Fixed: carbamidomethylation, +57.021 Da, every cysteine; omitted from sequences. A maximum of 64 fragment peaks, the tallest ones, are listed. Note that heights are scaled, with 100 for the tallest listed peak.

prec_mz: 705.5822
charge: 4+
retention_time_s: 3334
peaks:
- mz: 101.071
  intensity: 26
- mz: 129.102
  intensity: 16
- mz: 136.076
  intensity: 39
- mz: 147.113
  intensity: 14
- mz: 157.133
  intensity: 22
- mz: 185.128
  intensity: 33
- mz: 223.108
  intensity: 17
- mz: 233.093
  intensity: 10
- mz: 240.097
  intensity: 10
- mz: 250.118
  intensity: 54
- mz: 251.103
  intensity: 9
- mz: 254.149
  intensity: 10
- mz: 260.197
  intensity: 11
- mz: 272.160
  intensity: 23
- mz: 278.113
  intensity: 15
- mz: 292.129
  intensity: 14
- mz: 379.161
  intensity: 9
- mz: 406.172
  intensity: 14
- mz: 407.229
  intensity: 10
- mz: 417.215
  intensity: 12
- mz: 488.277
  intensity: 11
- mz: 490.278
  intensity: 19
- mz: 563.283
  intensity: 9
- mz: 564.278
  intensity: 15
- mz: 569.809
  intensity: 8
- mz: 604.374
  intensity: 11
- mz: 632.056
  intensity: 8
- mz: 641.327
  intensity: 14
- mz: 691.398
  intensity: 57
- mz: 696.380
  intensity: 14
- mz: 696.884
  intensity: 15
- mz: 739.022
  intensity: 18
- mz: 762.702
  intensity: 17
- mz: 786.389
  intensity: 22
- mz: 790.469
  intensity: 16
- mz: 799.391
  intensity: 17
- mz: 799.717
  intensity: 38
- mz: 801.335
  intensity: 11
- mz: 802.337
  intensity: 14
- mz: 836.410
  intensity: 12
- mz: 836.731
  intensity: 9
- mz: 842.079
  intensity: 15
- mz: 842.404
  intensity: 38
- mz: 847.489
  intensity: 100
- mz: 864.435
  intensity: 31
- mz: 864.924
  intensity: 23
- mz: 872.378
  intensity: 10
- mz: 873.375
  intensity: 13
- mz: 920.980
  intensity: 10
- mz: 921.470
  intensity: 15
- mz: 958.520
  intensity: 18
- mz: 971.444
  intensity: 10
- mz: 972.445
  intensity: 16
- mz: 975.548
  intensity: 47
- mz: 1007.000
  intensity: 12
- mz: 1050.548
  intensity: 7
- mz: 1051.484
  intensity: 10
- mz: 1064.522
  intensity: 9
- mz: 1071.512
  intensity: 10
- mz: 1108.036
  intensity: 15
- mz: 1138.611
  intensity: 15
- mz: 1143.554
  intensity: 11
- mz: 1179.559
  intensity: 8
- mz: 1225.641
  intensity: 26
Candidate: NYQQASDGDLGVTYKKDTETDFPAR (confidence 99%)
Modifications: none
Monoisotopic mass: 2818.3046 Da
Error: -1.7 ppm
Matched intensity: 28%
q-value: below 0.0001
Observed mass: 2818.300 Da
Stretches of unproven order: N1-Y2, G8-D9, G11-V12, T13-K15, D17-T20, F22-R25
Identified fragments: 250.118 a2, 136.076 immonium Y, 864.435 y15^2, 101.071 immonium Q, 786.389 y13^2, 490.278 y4, 739.022 b20^3, 762.702 y21^3, 278.113 b2, 1108.036 y20^2, 406.172 b3, 1007.000 y18^2, 1143.554 y21^2, 1051.484 y9, 920.980 y16^2, 1064.522 y19^2, 1179.559 y10
Probably co-isolated: LASYQGVSSTGVIK, charge 2, m/z 705.39; its peaks: 147.113 y1, 185.128 b2, 260.197 y2, 272.160 b3, 563.283 b5, 691.398 y7, 790.469 y8, 847.489 y9, 975.548 y10, 1138.611 y11, 1225.641 y12

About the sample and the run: The peptides result from digestion with trypsin. Mass spectrometer: Orbitrap Exploris 480. Fragmentation method: HCD.